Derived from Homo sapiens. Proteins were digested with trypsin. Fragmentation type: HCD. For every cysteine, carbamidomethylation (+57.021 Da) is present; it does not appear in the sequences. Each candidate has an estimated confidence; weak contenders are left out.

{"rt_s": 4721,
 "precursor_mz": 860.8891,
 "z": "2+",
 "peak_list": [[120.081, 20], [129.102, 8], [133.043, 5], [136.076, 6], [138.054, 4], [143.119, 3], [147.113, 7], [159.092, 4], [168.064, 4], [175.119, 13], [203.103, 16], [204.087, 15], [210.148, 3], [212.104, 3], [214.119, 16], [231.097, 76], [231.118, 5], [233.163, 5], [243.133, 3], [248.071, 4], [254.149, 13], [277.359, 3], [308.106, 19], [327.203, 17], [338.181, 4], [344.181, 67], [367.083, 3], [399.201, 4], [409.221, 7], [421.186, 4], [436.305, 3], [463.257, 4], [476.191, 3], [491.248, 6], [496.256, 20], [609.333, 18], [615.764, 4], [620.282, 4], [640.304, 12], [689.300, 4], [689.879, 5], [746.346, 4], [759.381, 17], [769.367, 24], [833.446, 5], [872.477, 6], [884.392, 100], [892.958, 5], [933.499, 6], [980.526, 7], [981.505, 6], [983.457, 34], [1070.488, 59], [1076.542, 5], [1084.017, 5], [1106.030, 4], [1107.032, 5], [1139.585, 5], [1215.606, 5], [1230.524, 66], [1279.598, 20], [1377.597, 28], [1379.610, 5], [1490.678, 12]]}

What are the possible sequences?
TELFCSVN[+0.9840]CLSAYR
ID confidence: confident, 99%

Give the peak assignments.
175.119: y1 | 338.181: y2 | 409.221: y3 | 496.256: y4 | 609.333: y5 | 769.367: y6 | 884.392: y7 | 983.457: y8 | 1070.488: y9 | 1230.524: y10 | 615.764: y10++ | 1377.597: y11 | 689.300: y11++ | 1490.678: y12 | 231.097: b2 | 344.181: b3 | 491.248: b4 | 203.103: a2 | 463.257: a4 | 243.133: int. EL | 248.071: int. CS | 308.106: int. FC | 120.081: imm F | 133.043: imm C(cam) | 136.076: imm Y

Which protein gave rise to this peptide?
Zinc finger MYM-type protein 4 (ZMYM4, Q5VZL5), residues 553 to 566.